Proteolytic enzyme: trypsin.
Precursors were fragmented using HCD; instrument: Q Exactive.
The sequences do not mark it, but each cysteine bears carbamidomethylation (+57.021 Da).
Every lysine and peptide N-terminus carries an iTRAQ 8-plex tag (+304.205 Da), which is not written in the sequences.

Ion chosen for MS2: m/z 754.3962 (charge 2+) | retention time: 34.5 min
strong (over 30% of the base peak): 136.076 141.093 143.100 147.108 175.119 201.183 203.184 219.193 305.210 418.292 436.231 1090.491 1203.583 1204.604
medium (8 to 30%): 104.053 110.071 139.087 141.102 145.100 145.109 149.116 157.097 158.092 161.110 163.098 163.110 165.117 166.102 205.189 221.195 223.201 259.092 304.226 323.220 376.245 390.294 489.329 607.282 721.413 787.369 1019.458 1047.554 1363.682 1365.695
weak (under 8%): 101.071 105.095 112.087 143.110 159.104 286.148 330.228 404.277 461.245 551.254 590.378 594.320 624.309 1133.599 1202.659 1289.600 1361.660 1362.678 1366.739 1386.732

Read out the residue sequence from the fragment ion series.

The neutral mass calculated from the precursor m/z 754.3962 and charge 2+ is 1506.778 Da.

y series, reading in from the C-terminus, initial value water plus a proton (19.018):
y1 175.119: +156.101 = R
y(n) 461.245: +286.126 = a gap, not read here
y(n) 624.309: +163.064 = Y
y(n) 787.369: +163.060 = Y
y(n) 1019.458: +232.089 = tentatively M + T, order unknown
y(n) 1090.491: +71.033 = A
Difference between MH+ and the last y ion: 417.29 = L/I with the terminal +304.21

In the b series, reading runs from the N-terminus and begins at a proton (1.007):
b1 418.292: +417.285 = L/I with the terminal +304.21
b2 489.329: +71.037 = A
b3 590.378: +101.049 = T
b4 721.413: +131.035 = M
b6 1047.554: +326.141 = maybe Y + Y

From these steps alone: LATMYY[286.126 Da]R. Any L could be I.

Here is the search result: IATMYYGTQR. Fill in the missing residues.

Gap 286.126 -> GTQ (286.128)
Calculated mass 1506.781 Da; observed 1506.778 Da.

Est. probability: 99%
Interpreted peaks: imm. Q at 101.071, imm. M at 104.053, imm. R-NH3 at 112.087, imm. Y at 136.076, y1-NH3 at 158.092, y1 at 175.119, y2-NH3 at 286.148, whole tag at 305.210, a1 at 390.294, b1 at 418.292, y4 at 461.245, b2 at 489.329, b3 at 590.378, y5-NH3 at 607.282, y5 at 624.309, b4 at 721.413, y6 at 787.369, y8 at 1019.458, b6 at 1047.554, y9 at 1090.491